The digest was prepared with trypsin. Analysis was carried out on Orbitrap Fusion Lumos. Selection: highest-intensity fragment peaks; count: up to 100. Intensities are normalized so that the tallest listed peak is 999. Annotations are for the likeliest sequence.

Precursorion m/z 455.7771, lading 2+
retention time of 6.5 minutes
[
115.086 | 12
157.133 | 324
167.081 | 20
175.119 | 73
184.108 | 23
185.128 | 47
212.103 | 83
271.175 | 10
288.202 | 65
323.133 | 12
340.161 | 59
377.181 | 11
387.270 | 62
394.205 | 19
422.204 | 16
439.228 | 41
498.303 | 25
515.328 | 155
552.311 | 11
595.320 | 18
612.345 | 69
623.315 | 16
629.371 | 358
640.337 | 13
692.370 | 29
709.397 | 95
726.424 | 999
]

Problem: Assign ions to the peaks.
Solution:
175.119 y1 +R
288.202 y2 +I
387.270 y3 +V
515.328 y4 +Q
629.371 y5 +N
726.424 y6 +P
185.128 b2 +AI
271.175 y2-17
498.303 y4-17
612.345 y5-17
709.397 y6-17
157.133 a2
184.108 int(PN-28)
212.103 int(PN)
340.161 int(PNQ)
439.228 int(PNQV)
552.311 int(PNQVI)

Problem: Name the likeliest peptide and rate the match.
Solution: AIPNQVIR [99%]